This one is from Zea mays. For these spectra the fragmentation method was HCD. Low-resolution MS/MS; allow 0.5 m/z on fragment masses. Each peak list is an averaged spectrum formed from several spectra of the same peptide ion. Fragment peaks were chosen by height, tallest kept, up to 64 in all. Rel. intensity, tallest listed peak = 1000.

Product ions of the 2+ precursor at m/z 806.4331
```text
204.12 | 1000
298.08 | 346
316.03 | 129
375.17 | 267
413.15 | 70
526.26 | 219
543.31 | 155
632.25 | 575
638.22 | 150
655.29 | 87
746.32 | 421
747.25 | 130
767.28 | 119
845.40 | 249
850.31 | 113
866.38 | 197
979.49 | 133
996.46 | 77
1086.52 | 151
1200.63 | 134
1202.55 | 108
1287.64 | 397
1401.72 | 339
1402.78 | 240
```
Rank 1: IPLSN[Deamidated]NQVIEEGLGK
Match confidence: 85%
Formula: C70H118N18O25
Monoisotopic mass: 1610.8516 Da
Share of listed intensity explained: 45%
Bond coverage: 4 of 14
Residues the ladder does not order: I1-P2, L3-N5, N6-I9, E10-L13, G14-K15
Fragment ions:
```text
204.12 | 1000 "y2"
298.08 | 346 "unassigned"
316.03 | 129 "unassigned"
375.17 | 267 "unassigned"
413.15 | 70 "unassigned"
526.26 | 219 "b5"
543.31 | 155 "unassigned"
632.25 | 575 "y6"
638.22 | 150 "unassigned"
655.29 | 87 "unassigned"
746.32 | 421 "unassigned"
747.25 | 130 "unassigned"
767.28 | 119 "unassigned"
845.40 | 249 "unassigned"
850.31 | 113 "b8-NH3"
866.38 | 197 "unassigned"
979.49 | 133 "unassigned"
996.46 | 77 "unassigned"
1086.52 | 151 "y10"
1200.63 | 134 "unassigned"
1202.55 | 108 "unassigned"
1287.64 | 397 "unassigned"
1401.72 | 339 "y13"
1402.78 | 240 "y13 isotope"
```